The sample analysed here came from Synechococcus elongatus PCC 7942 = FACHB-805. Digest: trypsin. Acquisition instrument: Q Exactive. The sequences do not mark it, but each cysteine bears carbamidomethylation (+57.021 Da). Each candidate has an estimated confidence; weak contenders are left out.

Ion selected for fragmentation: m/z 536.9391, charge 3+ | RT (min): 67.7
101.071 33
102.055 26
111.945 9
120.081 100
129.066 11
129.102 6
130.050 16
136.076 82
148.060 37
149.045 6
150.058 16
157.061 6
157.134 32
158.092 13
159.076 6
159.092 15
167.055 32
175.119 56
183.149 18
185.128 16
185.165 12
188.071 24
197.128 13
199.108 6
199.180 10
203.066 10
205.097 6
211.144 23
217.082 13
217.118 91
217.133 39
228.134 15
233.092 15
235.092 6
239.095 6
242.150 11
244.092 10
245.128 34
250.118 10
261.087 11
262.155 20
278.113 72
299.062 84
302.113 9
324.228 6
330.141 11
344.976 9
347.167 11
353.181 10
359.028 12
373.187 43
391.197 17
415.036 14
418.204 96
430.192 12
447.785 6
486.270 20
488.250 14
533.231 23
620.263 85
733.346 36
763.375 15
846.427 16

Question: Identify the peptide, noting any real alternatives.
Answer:
* YNLPFQLLSDAGDR, near certain, 99%

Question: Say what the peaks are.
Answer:
m/z 101.07: immonium Q
m/z 120.08: immonium F
m/z 129.07: int AG
m/z 136.08: immonium Y
m/z 158.09: y1-NH3
m/z 175.12: y1
m/z 183.15: int LP-CO
m/z 203.07: int SD
m/z 211.14: int LP
m/z 217.13: int PF-CO
m/z 228.13: int NL
m/z 242.15: int QL
m/z 244.09: int DAG
m/z 245.13: int PF
m/z 250.12: a2
m/z 261.09: b2-NH3
m/z 278.11: b2
m/z 330.14: y3-NH3
m/z 347.17: y3
m/z 373.19: b3-H2O
m/z 391.20: b3
m/z 418.20: y4
m/z 486.27: int LPFQ
m/z 488.25: b4
m/z 533.23: y5
m/z 620.26: y6
m/z 733.35: y7
m/z 763.38: b6
m/z 846.43: y8